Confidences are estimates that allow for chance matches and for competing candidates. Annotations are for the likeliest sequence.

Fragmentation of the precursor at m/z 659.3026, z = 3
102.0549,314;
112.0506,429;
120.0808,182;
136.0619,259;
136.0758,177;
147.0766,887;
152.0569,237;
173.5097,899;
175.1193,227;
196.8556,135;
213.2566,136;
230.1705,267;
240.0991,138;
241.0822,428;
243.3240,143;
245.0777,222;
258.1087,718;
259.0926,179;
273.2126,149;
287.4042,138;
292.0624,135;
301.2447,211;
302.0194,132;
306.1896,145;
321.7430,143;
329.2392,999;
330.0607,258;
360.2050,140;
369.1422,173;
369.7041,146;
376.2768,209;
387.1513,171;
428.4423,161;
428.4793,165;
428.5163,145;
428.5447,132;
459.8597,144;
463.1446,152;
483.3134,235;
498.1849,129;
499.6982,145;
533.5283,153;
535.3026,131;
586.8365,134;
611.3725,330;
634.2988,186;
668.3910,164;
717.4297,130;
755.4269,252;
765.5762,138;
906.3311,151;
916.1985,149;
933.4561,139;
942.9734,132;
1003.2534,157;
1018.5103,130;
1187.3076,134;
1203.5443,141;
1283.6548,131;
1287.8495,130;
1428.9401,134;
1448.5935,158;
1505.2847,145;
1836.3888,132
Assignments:
b1	329.2392
y1	147.0766
y2-H2O	258.1087
b4	611.3725
imm(E)	102.0549
cleaved tag	230.1705
b6	755.4269
b3	483.3134
a1	301.2447
y2-NH3	259.0926
y3-H2O	387.1513
b5	668.3910
Peptide call: [+229.1629]-VPGQGSSEDDLQEEEQ
Posterior probability: 85%
Runners-up: something else [15%]
PTMs: a TMT 6/10/11-plex tag on the N-terminus
Elemental formula: C77[13C]4H127N20[15N]O36
Bonds covered: 6 of 15
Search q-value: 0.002
Residues whose order the peaks leave open: P2-G3, S7-E15

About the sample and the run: Species of origin: Homo sapiens. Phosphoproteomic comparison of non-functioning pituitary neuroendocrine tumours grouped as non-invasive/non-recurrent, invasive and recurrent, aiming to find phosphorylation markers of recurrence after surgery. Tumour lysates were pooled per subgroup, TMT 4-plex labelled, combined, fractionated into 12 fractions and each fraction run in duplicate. Sample conditions: material: pituitary tumour tissue; clinical group: non-functioning pituitary tumour; extract: TiO2 phosphopeptide enrichment; tmt channels: non-invasive/non-recurrent (126), invasive (127, 129), recurrent (130); fraction: bRPLC fraction 6. The protease here was trypsin. MS/MS on LTQ Orbitrap, fragmentation by HCD.